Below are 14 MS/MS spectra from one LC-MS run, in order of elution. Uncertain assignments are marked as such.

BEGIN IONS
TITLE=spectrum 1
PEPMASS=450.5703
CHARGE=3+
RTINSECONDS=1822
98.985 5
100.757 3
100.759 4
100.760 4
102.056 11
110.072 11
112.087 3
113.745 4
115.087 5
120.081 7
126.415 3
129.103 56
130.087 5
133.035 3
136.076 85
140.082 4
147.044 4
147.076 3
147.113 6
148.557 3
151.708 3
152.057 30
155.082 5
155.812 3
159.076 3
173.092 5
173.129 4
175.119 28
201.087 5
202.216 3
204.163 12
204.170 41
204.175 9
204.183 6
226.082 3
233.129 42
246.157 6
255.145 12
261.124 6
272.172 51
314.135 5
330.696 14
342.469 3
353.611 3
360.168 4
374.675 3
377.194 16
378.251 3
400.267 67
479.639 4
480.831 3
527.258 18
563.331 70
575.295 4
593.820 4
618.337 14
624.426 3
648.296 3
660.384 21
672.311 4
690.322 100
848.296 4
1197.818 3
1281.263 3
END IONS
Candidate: YGRPTDPYKPR (0.99)
What each peak is:
690.32: b(6)
136.08: imm Y
563.33: y(4)
400.27: y(3)
272.17: y(2)
233.13: internal PY-CO
175.12: y(1)
660.38: y(5)
377.19: b(3)
330.70: y(5)++
255.15: y(2)-NH3
261.12: internal PY
314.14: internal PTD
360.17: b(3)-NH3
575.30: b(5)
593.82: y(10)++
672.31: b(6)-H2O
112.09: imm R-NH3

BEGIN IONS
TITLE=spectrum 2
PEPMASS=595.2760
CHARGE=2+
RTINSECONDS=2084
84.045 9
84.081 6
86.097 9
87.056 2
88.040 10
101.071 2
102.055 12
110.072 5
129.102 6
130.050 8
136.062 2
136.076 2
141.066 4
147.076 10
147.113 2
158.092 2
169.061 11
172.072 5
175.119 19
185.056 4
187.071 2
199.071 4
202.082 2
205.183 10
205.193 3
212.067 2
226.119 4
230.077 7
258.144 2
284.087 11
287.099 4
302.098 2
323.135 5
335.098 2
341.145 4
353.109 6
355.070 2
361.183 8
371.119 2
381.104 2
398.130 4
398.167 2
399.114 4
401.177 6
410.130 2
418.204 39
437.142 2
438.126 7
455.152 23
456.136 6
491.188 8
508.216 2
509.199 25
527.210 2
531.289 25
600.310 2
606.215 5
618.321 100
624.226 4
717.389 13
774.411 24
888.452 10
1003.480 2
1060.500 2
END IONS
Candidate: EGDNGVSLGGER (0.99)
What each peak is:
618.32: y(6)
418.20: y(4)
531.29: y(5)
774.41: y(8)
455.15: b(5)-H2O
175.12: y(1)
717.39: y(7)
102.06: a(1)
284.09: b(3)-H2O
169.06: b(2)-H2O
888.45: y(9)
88.04: imm D
86.10: imm L/I
84.05: imm E-H2O
361.18: y(3)
230.08: internal DN
456.14: b(5)-NH3
401.18: y(4)-NH3
172.07: internal NG
287.10: internal GDN
398.13: b(4)-H2O
399.11: b(4)-NH3
87.06: imm N
1003.48: y(10)
158.09: y(1)-NH3
600.31: y(6)-H2O
302.10: b(3)
187.07: b(2)
202.08: internal DN-CO
258.14: internal SLG
1060.50: y(11)

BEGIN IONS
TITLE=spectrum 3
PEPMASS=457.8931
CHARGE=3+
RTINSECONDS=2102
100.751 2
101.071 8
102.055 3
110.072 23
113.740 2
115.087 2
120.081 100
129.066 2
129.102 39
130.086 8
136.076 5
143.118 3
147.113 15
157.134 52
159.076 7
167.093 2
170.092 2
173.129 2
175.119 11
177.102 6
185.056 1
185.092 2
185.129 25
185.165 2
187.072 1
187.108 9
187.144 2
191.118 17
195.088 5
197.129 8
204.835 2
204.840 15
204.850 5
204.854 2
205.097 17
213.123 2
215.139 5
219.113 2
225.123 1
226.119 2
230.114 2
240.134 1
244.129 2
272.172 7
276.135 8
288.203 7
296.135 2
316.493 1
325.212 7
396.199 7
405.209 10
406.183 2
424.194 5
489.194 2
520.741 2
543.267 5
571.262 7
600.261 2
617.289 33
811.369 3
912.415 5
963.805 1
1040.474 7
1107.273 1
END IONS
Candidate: IAFGATGHPDGSNK (0.99)
What each peak is:
120.08: imm F
157.13: a(2)
129.10: y(1)-H2O
617.29: y(6)
185.13: b(2)
110.07: imm H
191.12: internal AF-CO
205.10: internal FG
147.11: y(1)
405.21: y(4)
276.14: internal AFG
130.09: y(1)-NH3
101.07: internal GA-CO
159.08: internal TG
1040.47: y(11)
177.10: internal FG-CO
912.42: y(9)
195.09: internal GH
811.37: y(8)
219.11: internal AF
167.09: internal GH-CO
600.26: y(6)-NH3
296.14: internal TGH
520.74: y(11)++
230.11: internal GAT
129.07: internal GA
244.13: y(2)-NH3

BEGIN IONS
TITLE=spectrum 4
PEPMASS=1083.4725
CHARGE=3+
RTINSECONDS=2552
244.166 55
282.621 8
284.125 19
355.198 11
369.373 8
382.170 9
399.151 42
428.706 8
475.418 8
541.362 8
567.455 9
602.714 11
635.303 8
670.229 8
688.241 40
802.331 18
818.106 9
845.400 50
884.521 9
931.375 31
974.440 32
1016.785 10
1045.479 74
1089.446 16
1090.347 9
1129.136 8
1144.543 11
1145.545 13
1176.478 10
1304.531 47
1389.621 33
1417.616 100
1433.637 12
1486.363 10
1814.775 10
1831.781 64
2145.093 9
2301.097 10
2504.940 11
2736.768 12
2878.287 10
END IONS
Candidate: RTDEGNEEGTSQLPADDSSDVAETNEEQPK (0.90)
What each peak is:
1417.62: b(13)
1045.48: y(9)
1831.78: y(17)
244.17: y(2)
845.40: y(7)
1304.53: b(12)
399.15: internal PADD
1389.62: a(13)
974.44: y(8)
931.38: b(8)
284.13: internal PAD
802.33: b(7)
1089.45: b(10)
1145.55: y(10) 13C
1433.64: y(13)
1144.54: y(10)
355.20: y(3)-NH3
1176.48: b(11)

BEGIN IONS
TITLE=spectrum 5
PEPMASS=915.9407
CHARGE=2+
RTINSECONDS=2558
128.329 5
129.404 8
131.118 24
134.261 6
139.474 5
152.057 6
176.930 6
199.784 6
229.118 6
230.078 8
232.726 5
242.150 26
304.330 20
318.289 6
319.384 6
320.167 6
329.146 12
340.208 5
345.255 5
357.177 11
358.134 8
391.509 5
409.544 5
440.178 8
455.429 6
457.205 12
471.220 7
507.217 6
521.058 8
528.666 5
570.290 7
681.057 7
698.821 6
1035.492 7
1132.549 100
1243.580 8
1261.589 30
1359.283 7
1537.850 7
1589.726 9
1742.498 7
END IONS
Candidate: IQDNVEPNTTQSDLEK (0.90)
What each peak is:
1132.55: y(10)
1261.59: y(11)
242.15: b(2)
457.21: internal QDNV
329.15: internal DNV
357.18: b(3)
1589.73: y(14)
230.08: internal DN
1243.58: y(11)-H2O
358.13: internal QDN
471.22: b(4)
570.29: b(5)
1035.49: y(9)
229.12: internal VE

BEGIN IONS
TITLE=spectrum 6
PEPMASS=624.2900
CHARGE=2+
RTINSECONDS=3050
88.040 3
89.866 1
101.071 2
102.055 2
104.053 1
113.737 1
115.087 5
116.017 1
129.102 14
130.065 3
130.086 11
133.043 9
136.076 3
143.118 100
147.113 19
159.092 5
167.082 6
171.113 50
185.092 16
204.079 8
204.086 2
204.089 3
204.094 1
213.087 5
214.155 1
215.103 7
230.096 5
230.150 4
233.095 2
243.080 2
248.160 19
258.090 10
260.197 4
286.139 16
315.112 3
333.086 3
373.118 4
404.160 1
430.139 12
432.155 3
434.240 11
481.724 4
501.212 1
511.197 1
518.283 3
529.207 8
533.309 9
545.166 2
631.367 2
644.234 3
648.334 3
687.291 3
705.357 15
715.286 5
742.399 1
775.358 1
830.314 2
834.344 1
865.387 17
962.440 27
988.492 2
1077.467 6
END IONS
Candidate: AVDPC[+57.0215]GDVWTK (0.99)
What each peak is:
143.12: a(2)
171.11: b(2)
962.44: y(8)
147.11: y(1)
248.16: y(2)
865.39: y(7)
286.14: b(3)
185.09: internal DP-CO
705.36: y(6)
129.10: y(1)-H2O
430.14: internal DPC[+57.0215]G
434.24: y(3)
130.09: y(1)-NH3
258.09: internal PC[+57.0215]
133.04: imm C(cam)
533.31: y(4)
529.21: internal PC[+57.0215]GDV
215.10: internal VD
1077.47: y(9)
715.29: internal PC[+57.0215]GDVW
230.10: internal PC[+57.0215]-CO
159.09: imm W
213.09: internal DP
481.72: y(8)++
230.15: y(2)-H2O
373.12: internal DPC[+57.0215]
315.11: internal PC[+57.0215]G
333.09: internal C[+57.0215]GD
648.33: y(5)
432.16: internal C[+57.0215]GDV
88.04: imm D

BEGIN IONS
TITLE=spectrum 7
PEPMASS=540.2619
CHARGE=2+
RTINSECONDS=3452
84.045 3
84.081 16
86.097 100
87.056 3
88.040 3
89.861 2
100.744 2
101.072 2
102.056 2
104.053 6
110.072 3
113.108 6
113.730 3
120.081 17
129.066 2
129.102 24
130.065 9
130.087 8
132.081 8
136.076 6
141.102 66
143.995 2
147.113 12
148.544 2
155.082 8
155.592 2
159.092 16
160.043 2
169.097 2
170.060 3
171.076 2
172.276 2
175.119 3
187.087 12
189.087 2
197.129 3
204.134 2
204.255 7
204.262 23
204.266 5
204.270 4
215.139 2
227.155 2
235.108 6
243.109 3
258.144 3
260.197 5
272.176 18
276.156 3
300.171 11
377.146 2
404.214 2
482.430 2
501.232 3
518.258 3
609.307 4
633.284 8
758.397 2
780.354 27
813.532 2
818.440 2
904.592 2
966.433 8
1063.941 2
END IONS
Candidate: IWFDNQEK (0.99)
What each peak is:
86.10: imm L/I
780.35: y(6)
129.10: y(1)-H2O
272.18: a(2)
120.08: imm F
159.09: imm W
84.08: imm K-NH3
147.11: y(1)
300.17: b(2)
130.09: y(1)-NH3
633.28: y(5)
966.43: y(7)
84.05: imm E-H2O
243.11: internal NQ
518.26: y(4)
276.16: y(2)
88.04: imm D
87.06: imm N
258.14: y(2)-H2O
501.23: y(4)-NH3
102.06: imm E
377.15: internal FDN
101.07: imm Q
404.21: y(3)

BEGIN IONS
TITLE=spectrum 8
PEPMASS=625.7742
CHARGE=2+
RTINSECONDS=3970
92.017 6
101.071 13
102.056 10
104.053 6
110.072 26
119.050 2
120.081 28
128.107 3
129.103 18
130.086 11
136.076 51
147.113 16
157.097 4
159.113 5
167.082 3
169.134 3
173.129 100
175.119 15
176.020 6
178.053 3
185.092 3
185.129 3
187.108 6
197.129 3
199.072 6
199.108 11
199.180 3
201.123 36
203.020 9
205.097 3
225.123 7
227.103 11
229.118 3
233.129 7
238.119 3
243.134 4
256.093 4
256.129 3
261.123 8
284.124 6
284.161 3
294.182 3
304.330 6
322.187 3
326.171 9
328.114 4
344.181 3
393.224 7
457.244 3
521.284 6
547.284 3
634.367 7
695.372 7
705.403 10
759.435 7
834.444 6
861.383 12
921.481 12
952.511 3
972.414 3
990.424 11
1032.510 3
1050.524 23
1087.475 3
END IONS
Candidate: YPEGMTDYFK (0.99)
What each peak is:
136.08: imm Y
120.08: imm F
129.10: y(1)-H2O
147.11: y(1)
861.38: y(7)
130.09: y(1)-NH3
990.42: y(8)
102.06: imm E
261.12: b(2)
233.13: a(2)
104.05: imm M
284.12: internal PEG
972.41: y(8)-H2O
294.18: y(2)
1087.48: y(9)
457.24: y(3)

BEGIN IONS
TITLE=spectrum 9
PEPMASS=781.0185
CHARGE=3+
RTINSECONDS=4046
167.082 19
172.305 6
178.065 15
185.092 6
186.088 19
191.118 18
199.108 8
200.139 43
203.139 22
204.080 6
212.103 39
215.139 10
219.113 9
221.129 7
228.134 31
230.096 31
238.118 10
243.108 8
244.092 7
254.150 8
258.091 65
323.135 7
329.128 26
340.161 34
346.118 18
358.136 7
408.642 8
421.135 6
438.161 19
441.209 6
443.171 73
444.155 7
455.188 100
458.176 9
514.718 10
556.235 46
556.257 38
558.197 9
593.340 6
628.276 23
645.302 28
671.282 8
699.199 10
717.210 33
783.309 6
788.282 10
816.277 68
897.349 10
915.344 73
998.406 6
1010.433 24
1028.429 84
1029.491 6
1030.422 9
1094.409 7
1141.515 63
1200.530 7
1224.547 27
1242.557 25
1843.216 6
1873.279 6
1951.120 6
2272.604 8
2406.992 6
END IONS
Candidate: C[+57.0215]C[+57.0215]DGSHVVLITPNQDPC[+57.0215]ANLA (0.90)
What each peak is:
455.19: internal PNQD
1028.43: b(9)
443.17: internal PC[+57.0215]AN
915.34: b(8)
816.28: b(7)
1141.52: b(10)
556.26: internal PC[+57.0215]ANL
340.16: internal PNQ
717.21: b(6)
645.30: y(6)
1224.55: b(11)-H2O
329.13: internal PC[+57.0215]A
1242.56: b(11)
628.28: y(6)-NH3
203.14: y(2)
346.12: internal C[+57.0215]AN
699.20: b(6)-H2O
788.28: a(7)
514.72: b(9)++
458.18: b(8)++
408.64: b(7)++
444.16: internal DPC[+57.0215]A
358.14: internal NQD
1200.53: y(11)
441.21: internal TPNQ

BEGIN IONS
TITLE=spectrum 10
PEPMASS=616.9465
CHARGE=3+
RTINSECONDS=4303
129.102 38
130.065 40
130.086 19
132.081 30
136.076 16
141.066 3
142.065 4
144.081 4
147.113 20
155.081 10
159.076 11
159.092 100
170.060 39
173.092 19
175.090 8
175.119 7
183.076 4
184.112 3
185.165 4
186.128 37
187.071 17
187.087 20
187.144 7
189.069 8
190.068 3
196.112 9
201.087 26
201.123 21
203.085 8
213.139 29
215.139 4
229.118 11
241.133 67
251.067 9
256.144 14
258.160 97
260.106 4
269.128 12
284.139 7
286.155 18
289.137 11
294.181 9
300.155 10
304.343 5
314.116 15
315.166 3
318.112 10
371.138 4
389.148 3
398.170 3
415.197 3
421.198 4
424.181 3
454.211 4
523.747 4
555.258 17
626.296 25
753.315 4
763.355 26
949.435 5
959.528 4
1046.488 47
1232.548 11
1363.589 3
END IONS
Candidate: WVEAMGEPWHATC[+57.0215]FK (0.99)
What each peak is:
159.09: imm W
258.16: a(2)
1046.49: y(8)
129.10: y(1)-H2O
763.36: y(6)
201.09: internal EA
626.30: y(5)
201.12: internal VE-CO
147.11: y(1)
173.09: internal AT
130.09: y(1)-NH3
286.16: b(2)
187.07: internal GE
555.26: y(4)
256.14: internal PW-CO
269.13: y(4)-H2O++
1232.55: y(10)
159.08: internal GE-CO
229.12: internal VE
155.08: internal AT-H2O
318.11: internal MGE
300.16: internal VEA
294.18: y(2)
203.09: internal AM
189.07: internal MG
175.09: internal AM-CO
284.14: internal PW
949.44: y(7)
523.75: y(8)++
421.20: internal PWH
183.08: internal EA-H2O
753.32: internal PWHATC[+57.0215]
260.11: internal AMG
454.21: y(3)
1363.59: y(11)
415.20: b(3)
389.15: internal EAMG

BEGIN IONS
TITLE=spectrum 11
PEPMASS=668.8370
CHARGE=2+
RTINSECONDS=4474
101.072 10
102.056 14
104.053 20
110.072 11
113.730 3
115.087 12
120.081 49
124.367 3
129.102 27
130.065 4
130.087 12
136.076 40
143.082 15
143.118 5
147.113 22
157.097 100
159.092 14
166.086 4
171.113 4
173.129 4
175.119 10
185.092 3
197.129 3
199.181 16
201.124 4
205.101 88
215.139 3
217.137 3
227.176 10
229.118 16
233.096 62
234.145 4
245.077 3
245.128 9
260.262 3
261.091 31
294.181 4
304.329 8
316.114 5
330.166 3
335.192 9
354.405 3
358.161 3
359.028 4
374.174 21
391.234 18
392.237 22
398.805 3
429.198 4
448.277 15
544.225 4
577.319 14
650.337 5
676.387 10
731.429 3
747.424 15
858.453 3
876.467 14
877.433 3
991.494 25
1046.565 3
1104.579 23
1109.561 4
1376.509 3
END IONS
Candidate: TMLDEAVELTSK (0.99)
What each peak is:
205.10: a(2)
233.10: b(2)
129.10: y(1)-H2O
991.49: y(9)
1104.58: y(10)
147.11: y(1)
104.05: imm M
747.42: y(7)
448.28: y(4)
577.32: y(5)
102.06: imm E
876.47: y(8)
130.09: y(1)-NH3
676.39: y(6)
335.19: y(3)
316.11: internal DEA
429.20: internal LDEA
234.15: y(2)
858.45: y(8)-H2O
358.16: internal LDE

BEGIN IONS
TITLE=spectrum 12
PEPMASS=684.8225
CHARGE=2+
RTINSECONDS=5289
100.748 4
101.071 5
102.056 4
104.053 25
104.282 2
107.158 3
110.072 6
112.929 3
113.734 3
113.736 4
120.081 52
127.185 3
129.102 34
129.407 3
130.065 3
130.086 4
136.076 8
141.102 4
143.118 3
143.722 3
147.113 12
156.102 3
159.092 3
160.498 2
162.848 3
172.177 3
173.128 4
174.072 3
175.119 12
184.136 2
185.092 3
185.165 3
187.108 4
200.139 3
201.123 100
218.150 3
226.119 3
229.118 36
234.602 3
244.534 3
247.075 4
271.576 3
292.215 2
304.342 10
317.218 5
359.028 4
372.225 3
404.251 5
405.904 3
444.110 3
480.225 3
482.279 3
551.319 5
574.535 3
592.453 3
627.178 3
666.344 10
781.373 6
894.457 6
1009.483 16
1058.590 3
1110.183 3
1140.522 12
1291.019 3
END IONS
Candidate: DIMDLDDFSGLK (0.99)
What each peak is:
201.12: a(2)
120.08: imm F
229.12: b(2)
129.10: y(1)-H2O
104.05: imm M
1009.48: y(9)
147.11: y(1)
1140.52: y(10)
666.34: y(6)
781.37: y(7)
894.46: y(8)
317.22: y(3)
551.32: y(5)
404.25: y(4)
247.08: internal MD
130.09: y(1)-NH3

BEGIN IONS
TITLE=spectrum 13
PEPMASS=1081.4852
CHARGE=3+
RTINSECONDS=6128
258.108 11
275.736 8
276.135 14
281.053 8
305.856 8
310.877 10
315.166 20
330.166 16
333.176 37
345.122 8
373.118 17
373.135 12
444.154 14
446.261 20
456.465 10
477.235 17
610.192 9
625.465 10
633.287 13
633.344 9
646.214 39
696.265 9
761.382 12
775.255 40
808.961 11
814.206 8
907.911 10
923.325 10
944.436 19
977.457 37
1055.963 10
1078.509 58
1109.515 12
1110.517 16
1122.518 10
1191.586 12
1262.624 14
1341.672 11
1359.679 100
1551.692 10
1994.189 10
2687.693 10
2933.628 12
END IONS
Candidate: SELFQEDLFPDC[+57.0215]ASDEPALTTDEWLEGK (0.90)
What each peak is:
1359.68: y(12)
1078.51: y(9)
646.21: internal PDC[+57.0215]ASD
333.18: y(3)
977.46: y(8)
315.17: y(3)-H2O
446.26: y(4)
944.44: b(8)-H2O
373.12: internal PDC[+57.0215]
477.24: b(4)
330.17: b(3)
1110.52: b(9) 13C
276.14: internal FQ
1262.62: y(11)
444.15: internal PDC[+57.0215]A
761.38: y(6)
1191.59: y(10)
1109.52: b(9)
373.14: internal QED
1341.67: y(12)-H2O
258.11: internal QE

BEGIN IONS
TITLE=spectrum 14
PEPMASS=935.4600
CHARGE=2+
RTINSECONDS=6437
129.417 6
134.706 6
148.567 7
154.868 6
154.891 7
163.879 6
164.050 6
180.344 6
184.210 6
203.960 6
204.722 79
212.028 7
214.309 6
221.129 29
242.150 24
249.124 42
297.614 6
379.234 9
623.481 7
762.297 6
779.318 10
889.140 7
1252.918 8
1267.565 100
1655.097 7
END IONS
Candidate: TFLQIPLMFPSMC[+57.0215]ER (0.60)
What each peak is:
1267.57: y(10)
249.12: b(2)
221.13: a(2)
242.15: internal LQ
779.32: y(6)
762.30: y(6)-NH3

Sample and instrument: Protease for the digest: trypsin. Acquisition was done on Q Exactive.